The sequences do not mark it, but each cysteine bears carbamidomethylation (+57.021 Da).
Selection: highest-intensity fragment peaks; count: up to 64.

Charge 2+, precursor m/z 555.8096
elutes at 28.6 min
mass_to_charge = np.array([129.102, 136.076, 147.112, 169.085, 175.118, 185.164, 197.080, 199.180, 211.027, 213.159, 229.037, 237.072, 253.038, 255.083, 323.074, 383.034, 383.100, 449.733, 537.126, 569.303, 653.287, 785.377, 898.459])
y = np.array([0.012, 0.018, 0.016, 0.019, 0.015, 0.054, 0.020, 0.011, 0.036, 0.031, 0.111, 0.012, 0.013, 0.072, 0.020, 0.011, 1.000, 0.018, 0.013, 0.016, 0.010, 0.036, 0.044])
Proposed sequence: VLLSEHGEVK
Reliability: fairly high
Could also be: none
Monoisotopic mass: 1109.6081 Da; Error: -3.1 ppm; Matched intensity: 14%; Bonds covered: 4 of 9; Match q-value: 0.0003; From protein: Serine/threonine-protein kinase 24 (STK24, Q9Y6E0); Protein positions: 162-171; Species: Homo sapiens
Peak labels: 147.112 y1+, 569.303 y5+, 785.377 y7+, 898.459 y8+, 449.733 y8++, 213.159 b2+, 129.102 y1-H2O+, 185.164 a2+

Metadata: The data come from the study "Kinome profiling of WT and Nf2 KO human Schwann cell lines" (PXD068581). Source species: Homo sapiens. Sample details: strain: hTERT ipn02.3 2lambda Schwann cell line; material: cultured Schwann cells; genotype: NF2 knockout; clone: NF2 knockout clone 3; medium: DMEM with 10% fetal bovine serum; extract: multiplexed kinase inhibitor bead (MIB) enrichment. Proteolysis: trypsin. Fragment spectra were generated by HCD and measured on Q Exactive HF.